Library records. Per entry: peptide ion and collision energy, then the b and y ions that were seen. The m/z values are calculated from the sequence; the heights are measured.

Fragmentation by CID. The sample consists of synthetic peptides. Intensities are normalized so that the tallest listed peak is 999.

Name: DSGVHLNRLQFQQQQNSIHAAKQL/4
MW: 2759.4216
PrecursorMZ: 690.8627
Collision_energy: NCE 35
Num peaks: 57
260.160 76 y2
331.514 45 b9^3
334.198 106 y6^2
359.156 30 b4
388.255 30 y3
390.740 15 y7^2
440.225 45 b8^2
459.293 45 y4
491.277 15 y9^2
496.215 106 b5
508.595 45 b13^3
530.330 91 y5
547.622 30 y14^3
551.281 45 b14^3
555.307 15 y10^2
560.797 136 b10^2
590.308 15 y15^3
593.968 61 b15^3
609.299 121 b6
619.336 30 y11^2
628.003 15 y16^3
631.982 45 b16^3
634.331 151 b11^2
660.993 182 b17^3
667.389 303 y6
680.036 136 y17^3
698.360 136 b12^2
718.051 272 y18^3
723.342 30 b7
744.374 151 b19^3
747.395 61 y13^2
755.745 242 y19^3
762.389 303 b13^2
768.053 212 b20^3
780.473 76 y7
791.732 590 b21^3
801.432 999 y20^3
820.929 61 y14^2
826.419 182 b14^2
834.454 848 y21^3
853.461 45 y22^3
867.505 61 y8
877.116 106 b23^3
879.443 15 b8
882.472 30 y23^3
884.958 30 y15^2
890.448 182 b15^2
941.500 30 y16^2
947.469 106 b16^2
981.548 136 y9
990.985 136 b17^2
992.527 76 b9
1019.551 30 y17^2
1047.527 91 b18^2
1116.057 30 b19^2
1120.586 30 b10
1187.094 61 b21^2

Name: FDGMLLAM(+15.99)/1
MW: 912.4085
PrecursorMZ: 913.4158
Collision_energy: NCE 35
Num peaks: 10
320.124 10 b3
350.174 220 y3
451.165 30 b4
463.258 180 y4
564.249 230 b5
594.299 30 y5
651.320 120 y6
677.333 809 b6
748.370 999 b7
766.347 20 y7

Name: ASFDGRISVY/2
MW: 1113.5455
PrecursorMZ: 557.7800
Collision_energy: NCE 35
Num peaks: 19
159.076 10 b2
182.081 310 y1
281.150 180 y2
306.145 10 b3
368.182 40 y3
417.709 40 b8^2
421.172 120 b4
467.243 410 b9^2
478.745 639 y8^2
481.266 90 y4
522.261 80 y9^2
634.294 130 b6
637.367 20 y5
694.388 180 y6
747.378 180 b7
809.415 240 y7
834.410 290 b8
933.479 999 b9
956.484 140 y8

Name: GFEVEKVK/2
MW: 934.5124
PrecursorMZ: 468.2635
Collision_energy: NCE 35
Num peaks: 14
147.113 60 y1
205.097 480 b2
246.181 80 y2
334.140 270 b3
366.219 260 y6^2
374.276 260 y3
433.208 80 b4
439.753 170 y7^2
503.319 460 y4
562.251 120 b5
602.387 899 y5
690.346 50 b6
731.430 999 y6
789.414 340 b7

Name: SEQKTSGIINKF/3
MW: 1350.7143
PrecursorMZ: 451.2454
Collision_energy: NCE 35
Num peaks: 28
166.086 87 y1
217.082 337 b2
261.158 271 y4^2
294.181 43 y2
317.700 76 y5^2
331.161 87 b6^2
345.140 43 b3
346.211 54 y6^2
359.672 54 b7^2
389.727 43 y7^2
408.224 467 y3
416.214 304 b8^2
440.250 217 y8^2
472.756 76 b9^2
473.235 65 b4
504.298 271 y9^2
521.308 934 y4
529.777 22 b10^2
568.327 999 y10^2
574.283 33 b5
593.825 98 b11^2
632.848 54 y11^2
634.392 54 y5
661.315 76 b6
691.414 65 y6
718.337 217 b7
778.446 11 y7
831.421 185 b8

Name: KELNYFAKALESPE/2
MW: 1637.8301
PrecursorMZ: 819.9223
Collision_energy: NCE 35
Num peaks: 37
245.113 350 y2
258.145 20 b2
332.145 290 y3
371.229 90 b3
387.206 60 y7^2
422.724 30 y8^2
433.724 20 b7^2
461.188 50 y4
485.272 70 b4
496.258 50 y9^2
497.771 20 b8^2
533.290 30 b9^2
574.272 80 y5
577.790 60 y10^2
589.832 80 b10^2
634.812 40 y11^2
645.309 130 y6
648.335 170 b5
654.353 230 b11^2
691.354 60 y12^2
697.869 519 b12^2
746.396 470 b13^2
755.875 120 y13^2
773.404 270 y7
795.404 280 b6
844.441 220 y8
866.441 290 b7
991.509 380 y9
994.536 290 b8
1065.573 180 b9
1154.573 180 y10
1178.657 420 b10
1268.616 110 y11
1307.699 669 b11
1381.700 160 y12
1394.731 999 b12
1510.742 100 y13

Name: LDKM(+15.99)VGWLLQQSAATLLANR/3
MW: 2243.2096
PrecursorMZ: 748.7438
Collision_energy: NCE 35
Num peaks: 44
229.118 10 b2
289.162 190 y2
344.211 20 y6^2
357.213 70 b3
360.199 500 y3
415.248 10 y8^2
423.713 20 b7^2
458.764 10 y9^2
473.283 879 y4
480.255 40 b8^2
504.249 60 b4
522.793 140 y10^2
536.797 60 b9^2
586.367 609 y5
600.826 250 b10^2
603.317 290 b5
643.365 260 y12^2
660.339 110 b6
664.855 370 b11^2
687.415 909 y6
699.907 749 y13^2
708.371 400 b12^2
758.452 999 y7
779.408 290 b14^2
792.946 110 y14^2
821.457 290 y15^2
829.489 779 y8
846.418 719 b7
870.991 120 y16^2
886.474 490 b16^2
916.521 649 y9
943.016 470 b17^2
944.509 230 y17^2
959.502 410 b8
978.535 280 b18^2
1008.557 80 y18^2
1035.556 90 b19^2
1044.580 350 y10
1066.070 20 y19^2
1072.586 310 b9
1172.638 130 y11
1200.645 100 b10
1285.722 30 y12
1328.703 20 b11

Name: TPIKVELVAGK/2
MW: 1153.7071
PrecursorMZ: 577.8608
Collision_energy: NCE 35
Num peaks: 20
199.108 75 b2
204.134 125 y2
275.171 200 y3
312.192 200 b3
374.240 125 y4
422.269 150 y8^2
440.287 175 b4
478.811 350 y9^2
487.324 175 y5
527.337 674 y10^2
539.355 175 b5
616.366 400 y6
668.398 100 b6
715.435 999 y7
781.482 125 b7
843.530 774 y8
880.550 300 b8
951.587 250 b9
956.614 275 y9
1008.609 150 b10

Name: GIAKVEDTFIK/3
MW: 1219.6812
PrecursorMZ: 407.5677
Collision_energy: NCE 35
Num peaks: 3
171.113 50 b2
490.277 20 y8^2
525.795 999 y9^2

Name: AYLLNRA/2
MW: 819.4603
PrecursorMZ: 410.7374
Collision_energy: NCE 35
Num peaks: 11
235.108 519 b2
246.156 10 y2
293.687 110 y5^2
348.192 360 b3
360.199 270 y3
366.214 250 b6^2
375.219 50 y6^2
461.276 120 b4
473.283 609 y4
586.367 999 y5
731.420 10 b6

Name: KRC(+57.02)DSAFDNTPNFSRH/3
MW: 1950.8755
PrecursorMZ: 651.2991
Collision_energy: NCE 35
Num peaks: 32
285.203 10 b2
359.669 10 b6^2
379.191 270 y6^2
399.210 60 y3
429.714 50 y7^2
433.203 60 b7^2
486.736 80 y8^2
490.716 230 b8^2
544.249 40 y9^2
546.278 90 y4
547.738 90 b9^2
560.261 110 b4
598.262 370 b10^2
617.784 30 y10^2
660.321 80 y5
696.818 120 y12^2
703.810 30 b12^2
718.330 40 b6
754.332 30 y13^2
757.374 999 y6
777.344 30 b13^2
820.860 20 b14^2
834.347 80 y14^2
858.422 50 y7
865.398 60 b7
898.910 270 b15^2
912.398 40 y15^2
972.465 100 y8
980.425 140 b8
1087.492 30 y9
1094.468 40 b9
1195.516 60 b10

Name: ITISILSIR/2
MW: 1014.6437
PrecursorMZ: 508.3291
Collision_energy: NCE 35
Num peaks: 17
175.119 150 y1
215.139 190 b2
288.203 230 y2
328.223 20 b3
375.235 290 y3
401.263 649 y7^2
415.255 450 b4
451.787 100 y8^2
488.319 999 y4
528.339 220 b5
601.403 370 y5
641.423 80 b6
688.435 519 y6
728.455 80 b7
801.519 709 y7
841.539 110 b8
902.567 100 y8

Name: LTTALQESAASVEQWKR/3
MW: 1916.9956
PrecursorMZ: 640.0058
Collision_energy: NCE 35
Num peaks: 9
215.139 20 b2
581.304 20 y10^2
628.366 999 b6
645.826 10 y11^2
709.855 110 y12^2
766.397 120 y13^2
801.915 90 y14^2
852.439 529 y15^2
902.963 70 y16^2

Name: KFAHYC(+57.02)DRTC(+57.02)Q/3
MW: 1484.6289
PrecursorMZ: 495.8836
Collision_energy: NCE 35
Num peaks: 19
147.076 30 y1
307.107 20 y2
324.169 30 b5^2
404.184 30 b6^2
408.155 20 y3
420.160 30 y6^2
461.697 20 b7^2
484.267 819 b4
501.692 60 y7^2
539.748 10 b8^2
564.256 30 y4
570.221 90 y8^2
590.272 10 b9^2
605.740 110 y9^2
647.330 60 b5
670.287 450 b10^2
679.283 999 y5
839.313 80 y6
1002.377 30 y7